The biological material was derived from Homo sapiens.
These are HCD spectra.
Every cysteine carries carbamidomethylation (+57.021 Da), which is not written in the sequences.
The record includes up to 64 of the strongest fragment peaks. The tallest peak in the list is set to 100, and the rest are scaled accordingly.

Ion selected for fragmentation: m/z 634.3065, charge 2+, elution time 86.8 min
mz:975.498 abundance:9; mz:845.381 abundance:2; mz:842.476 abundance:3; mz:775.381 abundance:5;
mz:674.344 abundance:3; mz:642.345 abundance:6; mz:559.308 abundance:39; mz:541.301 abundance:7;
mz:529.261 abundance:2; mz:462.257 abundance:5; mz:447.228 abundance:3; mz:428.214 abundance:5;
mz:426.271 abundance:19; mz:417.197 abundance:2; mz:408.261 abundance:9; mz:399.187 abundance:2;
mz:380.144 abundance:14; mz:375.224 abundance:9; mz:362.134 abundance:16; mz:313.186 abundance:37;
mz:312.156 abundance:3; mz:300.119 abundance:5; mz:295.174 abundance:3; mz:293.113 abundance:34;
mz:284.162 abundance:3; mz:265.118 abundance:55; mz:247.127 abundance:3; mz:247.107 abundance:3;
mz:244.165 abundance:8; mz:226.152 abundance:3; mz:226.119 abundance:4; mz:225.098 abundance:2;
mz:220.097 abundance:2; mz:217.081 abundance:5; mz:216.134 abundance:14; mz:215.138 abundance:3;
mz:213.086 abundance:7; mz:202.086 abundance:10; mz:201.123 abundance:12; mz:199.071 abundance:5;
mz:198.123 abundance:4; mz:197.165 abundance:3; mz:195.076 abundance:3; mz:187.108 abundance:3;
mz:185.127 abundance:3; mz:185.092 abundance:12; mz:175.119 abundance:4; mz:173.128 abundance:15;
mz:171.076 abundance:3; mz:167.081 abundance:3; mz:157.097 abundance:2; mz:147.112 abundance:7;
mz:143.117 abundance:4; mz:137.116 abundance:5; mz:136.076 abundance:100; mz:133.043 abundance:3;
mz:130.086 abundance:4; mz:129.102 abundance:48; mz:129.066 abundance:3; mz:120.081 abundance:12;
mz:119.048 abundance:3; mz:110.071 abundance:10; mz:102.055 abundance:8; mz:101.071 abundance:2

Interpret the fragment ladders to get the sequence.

Precursor m/z = 634.3065, charge = 2+, neutral mass = 1266.598 Da.

Series: y; read from: C-terminus; start: water plus a proton (19.018):
y2 247.127: +228.109 = maybe D + L/I, or E + V, or M + P; order not shown
y3 375.224: +128.097 = K
y4 462.257: +87.033 = S
y5 559.308: +97.051 = P
y6 674.344: +115.036 = D
y7 775.381: +101.037 = T
y9 975.498: +200.117 = maybe L/I + S, or T + V; order not shown
The gap from the last y ion to the whole peptide (MH+) is 292.11, which corresponds to maybe E + Y; order not shown

From a start of one proton (1.007), the b ions read from the N-terminal end:
b2 293.113: +292.106 = maybe E + Y; order not shown
b3 380.144: +87.031 = S

From b 380.144, y 775.381 and the neutral mass: 113.09 = L/I

These singly charged ions give only part of the sequence: [292.106]SLTDPSK[228.109]. L stands for leucine or isoleucine, which have the same mass.

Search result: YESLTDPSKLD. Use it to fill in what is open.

- YE: calculated 292.106, observed 292.106
- LD: calculated 228.111, observed 228.109
Total: 1266.598 Da calculated, 1266.598 Da from the precursor.

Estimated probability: 99%
Peak identities:
247.127 → y2
375.224 → y3
462.257 → y4
559.308 → y5
674.344 → y6
775.381 → y7
975.498 → y9
293.113 → b2
380.144 → b3
541.301 → y5-H2O
362.134 → b3-H2O
265.118 → a2
157.097 → internal-PS-CO
167.081 → internal-PS-H2O
173.128 → internal-SL-CO
185.092 → internal-PS
198.123 → internal-SK-H2O
199.071 → internal-ES-H2O
201.123 → internal-SL
213.086 → internal-DP
215.138 → internal-LT
216.134 → internal-SK
217.081 → internal-ES
295.174 → internal-PSK-H2O
300.119 → internal-DPS
313.186 → internal-PSK
417.197 → internal-SLTD
426.271 → internal-PSKL
428.214 → internal-DPSK
102.055 → imm. E
136.076 → imm. Y